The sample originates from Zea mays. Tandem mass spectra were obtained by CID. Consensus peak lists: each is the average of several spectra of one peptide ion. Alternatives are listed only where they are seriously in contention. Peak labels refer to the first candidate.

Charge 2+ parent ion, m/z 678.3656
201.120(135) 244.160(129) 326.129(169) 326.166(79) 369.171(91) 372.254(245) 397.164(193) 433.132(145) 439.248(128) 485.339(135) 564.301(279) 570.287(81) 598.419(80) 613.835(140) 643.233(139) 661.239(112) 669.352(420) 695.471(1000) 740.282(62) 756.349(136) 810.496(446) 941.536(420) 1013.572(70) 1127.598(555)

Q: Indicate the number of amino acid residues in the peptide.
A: It contains 12 residues.

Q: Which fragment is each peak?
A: 244.160 -> y2 +PK, 372.254 -> y3 +K, 485.339 -> y4 +L, 598.419 -> y5 +L, 695.471 -> y6 +P, 810.496 -> y7 +D, 941.536 -> y8 +M, 1127.598 -> y10 +N[Deamidated]A, 564.301 -> y10++, 613.835 -> y11++ +V, 661.239 -> b6, 326.129 -> b3-H2O, 397.164 -> b4-H2O, 643.233 -> b6-H2O, 740.282 -> b7-H2O, 201.120 -> a2, 669.352 -> p-H2O++, 326.166 -> int DPL, 433.132 -> int N[Deamidated]AMD, 439.248 -> int DPLL

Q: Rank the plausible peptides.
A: EVN[Deamidated]AMDPLLKPK
Certainty: 99%

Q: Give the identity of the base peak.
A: m/z: 695.471 | Ion: y6 | Description: the last 6 residues (PLLKPK), charge 1+